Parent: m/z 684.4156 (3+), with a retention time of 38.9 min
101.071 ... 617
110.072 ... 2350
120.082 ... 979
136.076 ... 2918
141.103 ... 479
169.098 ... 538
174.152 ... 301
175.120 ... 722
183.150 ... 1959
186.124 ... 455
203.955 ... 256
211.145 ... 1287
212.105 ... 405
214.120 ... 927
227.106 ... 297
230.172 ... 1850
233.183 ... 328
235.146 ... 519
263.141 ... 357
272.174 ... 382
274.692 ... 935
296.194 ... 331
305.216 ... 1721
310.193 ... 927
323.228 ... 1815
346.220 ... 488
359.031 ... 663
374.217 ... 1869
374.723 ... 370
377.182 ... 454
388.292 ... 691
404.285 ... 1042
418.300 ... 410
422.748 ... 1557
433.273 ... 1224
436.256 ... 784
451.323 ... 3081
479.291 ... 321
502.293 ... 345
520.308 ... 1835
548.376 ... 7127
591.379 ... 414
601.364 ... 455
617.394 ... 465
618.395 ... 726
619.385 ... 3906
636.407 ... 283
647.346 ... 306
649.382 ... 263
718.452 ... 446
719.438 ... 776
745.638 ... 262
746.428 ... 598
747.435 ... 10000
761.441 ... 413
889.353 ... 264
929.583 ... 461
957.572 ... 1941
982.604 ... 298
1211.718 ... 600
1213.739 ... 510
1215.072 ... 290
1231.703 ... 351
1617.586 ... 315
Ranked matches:
#1 [TMTpro]-QSVQPLYVNVAPK[TMTpro], high
PTMs: a TMTpro tag on the N-terminus and a TMTpro tag on K13
Chemical formula: C82[13C]14H157N19[15N]4O25
Calculated monoisotopic mass: 2050.2072 Da
Explained intensity: 58%
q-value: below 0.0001
Organism: Mus musculus
Observed mass: 2050.225 Da
Peaks accounted for: 451.32 y_1; 548.38 y_2; 274.69 y_2²⁺; 433.27 b_1; 520.31 b_2; 747.44 b_4; 957.57 b_6; 502.29 b_2-H2O; 601.36 b_3-H2O; 591.38 a_3; 719.44 a_4; 929.58 a_6; 141.10 int(AP-CO); 169.10 int(AP); 183.15 int(PL-CO); 186.12 int(VN-CO); 211.15 int(PL); 214.12 int(VN); 235.15 int(YV-CO); 263.14 int(YV); 377.18 int(YVN); 101.07 immonium Q; 136.08 immonium Y; 305.22 tag ion

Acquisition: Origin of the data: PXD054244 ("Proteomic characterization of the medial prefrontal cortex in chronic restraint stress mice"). Biological source: Mus musculus. The sample: material: medial prefrontal cortex. The digesting enzyme was trypsin. Instrument | Orbitrap Fusion Lumos.